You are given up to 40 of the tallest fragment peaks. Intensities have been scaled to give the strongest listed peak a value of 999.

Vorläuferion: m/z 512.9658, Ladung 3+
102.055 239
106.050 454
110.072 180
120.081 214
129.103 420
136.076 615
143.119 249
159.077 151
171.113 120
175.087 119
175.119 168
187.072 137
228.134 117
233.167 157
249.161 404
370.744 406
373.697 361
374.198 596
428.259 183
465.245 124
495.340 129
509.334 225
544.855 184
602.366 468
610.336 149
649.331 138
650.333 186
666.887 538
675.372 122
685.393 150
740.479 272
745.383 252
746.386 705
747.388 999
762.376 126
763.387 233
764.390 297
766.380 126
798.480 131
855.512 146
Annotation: 106.050 [y1]; 129.103 [b2++]; 509.334 [b9++]; 544.855 [b10++]; 602.366 [b11++]; 666.887 [b12++]; 102.055 [immonium E]; 110.072 [immonium H]
Candidates: {"KKLGHLLNIADEVS": "highly likely"}
Mods: none | Formula: C68H117N19O21 | Mass error: +5.5 ppm | Share of listed intensity explained: 25% | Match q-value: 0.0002 | Source protein: Riboflavin biosynthesis protein RibBA (ribBA, A0A1M6KFX9) | Location: 392-405 | Order not fixed by the main ion series: L3-I9

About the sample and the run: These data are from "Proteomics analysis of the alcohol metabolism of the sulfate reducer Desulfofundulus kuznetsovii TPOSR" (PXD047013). The sample analysed here came from Desulfofundulus sp. TPOSR. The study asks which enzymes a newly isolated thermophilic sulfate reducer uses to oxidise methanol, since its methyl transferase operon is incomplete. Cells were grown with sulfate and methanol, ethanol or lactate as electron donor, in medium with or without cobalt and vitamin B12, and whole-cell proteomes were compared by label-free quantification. The peptides result from digestion with trypsin. MS2 spectra: HCD, acquired on Orbitrap Exploris 480.